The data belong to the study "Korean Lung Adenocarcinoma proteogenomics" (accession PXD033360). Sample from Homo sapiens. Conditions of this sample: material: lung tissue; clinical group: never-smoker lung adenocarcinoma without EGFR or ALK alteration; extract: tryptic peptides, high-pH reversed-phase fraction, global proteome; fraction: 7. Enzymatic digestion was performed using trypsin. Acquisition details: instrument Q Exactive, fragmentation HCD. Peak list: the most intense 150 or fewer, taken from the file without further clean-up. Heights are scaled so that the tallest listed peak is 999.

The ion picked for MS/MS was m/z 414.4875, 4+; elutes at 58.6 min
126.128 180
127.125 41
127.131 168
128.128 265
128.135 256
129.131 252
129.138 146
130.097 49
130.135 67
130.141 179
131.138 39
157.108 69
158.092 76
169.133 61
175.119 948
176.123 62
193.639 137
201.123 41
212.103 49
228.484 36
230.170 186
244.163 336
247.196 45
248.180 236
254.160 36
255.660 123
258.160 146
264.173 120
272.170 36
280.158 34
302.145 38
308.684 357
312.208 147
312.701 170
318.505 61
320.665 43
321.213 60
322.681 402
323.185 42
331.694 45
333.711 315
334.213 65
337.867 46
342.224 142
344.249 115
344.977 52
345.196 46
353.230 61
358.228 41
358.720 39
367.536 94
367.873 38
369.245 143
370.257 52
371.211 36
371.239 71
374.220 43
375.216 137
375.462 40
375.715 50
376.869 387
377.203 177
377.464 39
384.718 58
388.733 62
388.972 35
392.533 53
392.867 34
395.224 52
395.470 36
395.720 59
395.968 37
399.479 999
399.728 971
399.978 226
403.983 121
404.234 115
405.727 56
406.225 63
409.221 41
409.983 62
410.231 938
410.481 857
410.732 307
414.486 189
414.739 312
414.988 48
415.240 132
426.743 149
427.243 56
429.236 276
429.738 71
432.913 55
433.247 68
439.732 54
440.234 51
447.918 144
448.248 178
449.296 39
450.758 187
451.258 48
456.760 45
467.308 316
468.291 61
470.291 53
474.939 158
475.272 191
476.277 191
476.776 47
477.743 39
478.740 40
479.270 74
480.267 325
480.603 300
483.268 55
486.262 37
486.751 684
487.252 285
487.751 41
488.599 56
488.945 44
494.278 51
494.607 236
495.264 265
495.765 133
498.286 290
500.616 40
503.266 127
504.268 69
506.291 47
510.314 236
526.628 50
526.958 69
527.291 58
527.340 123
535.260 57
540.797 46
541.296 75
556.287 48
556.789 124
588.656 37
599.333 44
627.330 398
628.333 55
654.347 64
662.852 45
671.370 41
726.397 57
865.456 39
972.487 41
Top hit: (tmt)-REEVNDRPVRR
Probability correct: 0.99
PTMs: a TMT 6/10/11-plex tag on the N-terminus; Elemental formula: C65[13C]4H120N25[15N]O21; Theoretical neutral mass: 1653.9226 Da; Intensity explained: 52%; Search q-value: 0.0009; Protein match: Protein PRRC2C (PRRC2C, Q9Y520); Position in protein: 1002-1012; Taxon: Homo sapiens; Measured neutral mass: 1653.921 Da
Annotated peaks: {"175.119": "y1", "527.340": "y4", "264.173": "y4^2", "342.224": "y5^2", "228.484": "y5^3", "456.760": "y7^2", "506.291": "y8^2", "337.867": "y8^3", "193.639": "b1^2", "258.160": "b2^2", "322.681": "b3^2", "429.236": "b5^2", "972.487": "b6", "486.751": "b6^2", "376.869": "b7^3", "409.221": "b8^3", "494.278": "b10^3", "157.108": "y1-H2O", "158.092": "y1-NH3", "510.314": "y4-NH3", "255.660": "y4-NH3^2", "333.711": "y5-NH3^2", "448.248": "y7-NH3^2", "498.286": "b2-NH3", "627.330": "b3-NH3", "726.397": "b4-NH3", "477.743": "b6-H2O^2", "556.287": "b7-NH3^2", "654.347": "b9-NH3^2", "409.983": "p-H2O^4", "410.231": "p-NH3^4", "414.486": "p^4", "254.160": "int RP", "353.230": "int RPV", "230.170": "tag ion", "126.128": "reporter", "127.125": "reporter", "127.131": "reporter", "128.128": "reporter", "128.135": "reporter", "129.131": "reporter", "129.138": "reporter", "130.135": "reporter", "130.141": "reporter", "131.138": "reporter", "176.123": "y1 isotope", "323.185": "b3^2 isotope", "334.213": "y5-NH3^2 isotope", "377.203": "b7^3 isotope", "410.481": "p-NH3^4 isotope", "410.732": "p-NH3^4 2nd isotope", "414.739": "p^4 isotope", "414.988": "p^4 2nd isotope", "429.738": "b5^2 isotope", "487.252": "b6^2 isotope", "487.751": "b6^2 2nd isotope", "628.333": "b3-NH3 isotope"}